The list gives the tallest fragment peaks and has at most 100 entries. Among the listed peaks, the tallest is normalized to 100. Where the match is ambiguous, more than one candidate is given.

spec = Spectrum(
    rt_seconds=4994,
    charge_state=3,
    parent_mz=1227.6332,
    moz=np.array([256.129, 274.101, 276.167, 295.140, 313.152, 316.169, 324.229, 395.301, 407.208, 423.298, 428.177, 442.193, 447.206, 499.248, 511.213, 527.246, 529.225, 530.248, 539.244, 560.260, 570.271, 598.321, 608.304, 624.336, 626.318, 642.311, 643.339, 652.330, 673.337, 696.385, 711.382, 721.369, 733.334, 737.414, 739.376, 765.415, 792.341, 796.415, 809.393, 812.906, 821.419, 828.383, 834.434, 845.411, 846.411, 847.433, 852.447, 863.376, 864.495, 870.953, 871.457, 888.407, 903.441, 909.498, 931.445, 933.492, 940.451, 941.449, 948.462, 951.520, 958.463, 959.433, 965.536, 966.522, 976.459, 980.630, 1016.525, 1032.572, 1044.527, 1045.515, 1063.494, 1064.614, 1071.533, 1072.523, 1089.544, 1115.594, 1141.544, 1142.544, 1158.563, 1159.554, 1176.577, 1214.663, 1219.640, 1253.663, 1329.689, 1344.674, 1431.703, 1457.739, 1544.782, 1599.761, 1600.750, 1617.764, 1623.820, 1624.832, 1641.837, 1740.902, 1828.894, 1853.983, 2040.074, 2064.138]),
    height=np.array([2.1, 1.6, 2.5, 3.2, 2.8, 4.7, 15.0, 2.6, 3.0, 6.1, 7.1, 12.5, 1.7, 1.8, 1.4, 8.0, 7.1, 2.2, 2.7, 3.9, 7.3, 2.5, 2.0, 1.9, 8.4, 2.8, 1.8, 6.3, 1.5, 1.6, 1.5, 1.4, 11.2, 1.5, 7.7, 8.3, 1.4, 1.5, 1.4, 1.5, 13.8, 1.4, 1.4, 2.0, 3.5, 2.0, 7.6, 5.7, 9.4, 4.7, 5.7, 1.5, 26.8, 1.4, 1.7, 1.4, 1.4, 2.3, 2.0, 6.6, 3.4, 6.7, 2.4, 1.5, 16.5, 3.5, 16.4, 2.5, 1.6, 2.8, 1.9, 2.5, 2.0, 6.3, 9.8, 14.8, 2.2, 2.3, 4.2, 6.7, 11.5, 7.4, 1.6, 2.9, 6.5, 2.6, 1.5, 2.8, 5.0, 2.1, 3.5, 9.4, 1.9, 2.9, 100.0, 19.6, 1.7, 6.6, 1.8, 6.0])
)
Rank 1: ALMMSTNNILSPASGEPIIVPSQDVVLGLYYMTR (very high)
Modifications: none | Chemical formula: C163H266N40O50S3 | Calculated monoisotopic mass: 3679.8664 Da | Error: +3.1 ppm | Bond coverage: 24 of 33 | From protein: DNA-directed RNA polymerase subunit beta' (rpoC, Q7N9A3) | Neutral mass: 3679.878 Da | Order not shown by the fragments: A1-M3, S5-N8, P12-A13, G15-E16, P17-I18, T33-R34
Ions assigned:
y2: 276.17
y3: 407.21
y4: 570.27
y5: 733.33
y6: 846.41
y7: 903.44
y8: 1016.53
y9: 1115.59
y10: 1214.66
y11: 1329.69
y12: 1457.74
y13: 1544.78
y14: 1641.84
y14++: 821.42
y15: 1740.90
y15++: 870.95
y16: 1853.98
y18: 2064.14
y18++: 1032.57
b3: 316.17
b4: 447.21
b8: 863.38
b9: 976.46
b10: 1089.54
b11: 1176.58
b13: 1344.67
b14: 1431.70
b16: 1617.76
y14-H2O: 1623.82
y14-NH3++: 812.91
b9-NH3: 959.43
b10-H2O: 1071.53
b10-NH3: 1072.52
b11-H2O: 1158.56
b11-NH3: 1159.55
b16-H2O: 1599.76
b16-NH3: 1600.75
a9: 948.46
internal-SPA: 256.13
internal-SGE: 274.10
internal-PSQ-H2O: 295.14
internal-PSQ: 313.15
internal-PII: 324.23
internal-PIIV: 423.30
internal-PSQD: 428.18
internal-PASGE: 442.19
internal-PSQDV: 527.25
internal-PASGEP: 539.24
internal-PSQDVV: 626.32
y15++ iso1: 871.46
y14-H2O iso1: 1624.83

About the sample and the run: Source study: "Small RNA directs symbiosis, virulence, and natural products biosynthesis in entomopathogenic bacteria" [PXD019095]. Origin (species): Photorhabdus laumondii. Protein cleavage by trypsin. Spectra from Q Exactive.